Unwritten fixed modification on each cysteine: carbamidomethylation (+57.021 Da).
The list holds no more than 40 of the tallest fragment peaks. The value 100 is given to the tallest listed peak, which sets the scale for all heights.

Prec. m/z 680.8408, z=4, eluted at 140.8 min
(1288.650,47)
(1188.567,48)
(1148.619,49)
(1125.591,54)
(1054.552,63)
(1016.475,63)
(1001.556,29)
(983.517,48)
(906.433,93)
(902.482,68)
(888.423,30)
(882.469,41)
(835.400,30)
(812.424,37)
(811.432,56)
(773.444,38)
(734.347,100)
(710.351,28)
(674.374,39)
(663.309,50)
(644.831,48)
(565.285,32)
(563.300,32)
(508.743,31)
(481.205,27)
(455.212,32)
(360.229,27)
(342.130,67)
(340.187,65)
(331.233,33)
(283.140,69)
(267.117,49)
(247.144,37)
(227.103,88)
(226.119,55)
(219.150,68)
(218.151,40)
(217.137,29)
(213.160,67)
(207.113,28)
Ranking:
1. ATAYDRLDPGQIMYAATAHDLDLAK | 99%
Mods: none
Molecular formula: C119H186N32O39S
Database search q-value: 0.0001
Protein's organism: Caenorhabditis elegans
Explained peaks: 218.151 = y2; 331.233 = y3; 674.374 = y6; 811.432 = y7; 882.469 = y8; 983.517 = y9; 1054.552 = y10; 1125.591 = y11; 563.300 = y11^2+; 1288.650 = y12; 644.831 = y12^2+; 710.351 = y13^2+; 906.433 = b8; 1188.567 = b11; 226.119 = b3-H2O; 888.423 = b8-H2O; 283.140 = int PGQ; 481.205 = int HDLD
Probable second peptide in the scan: LVFVESPLESIK (2+), giving 213.160 = b2; 360.229 = b3; 773.444 = y7; 902.482 = y8; 1001.556 = y9; 1148.619 = y10

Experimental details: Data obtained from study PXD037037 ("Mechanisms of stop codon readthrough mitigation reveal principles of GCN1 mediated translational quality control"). Species in the dataset: Caenorhabditis elegans and Homo sapiens. Protease: trypsin. Instrument = Q Exactive HF; fragmentation = HCD.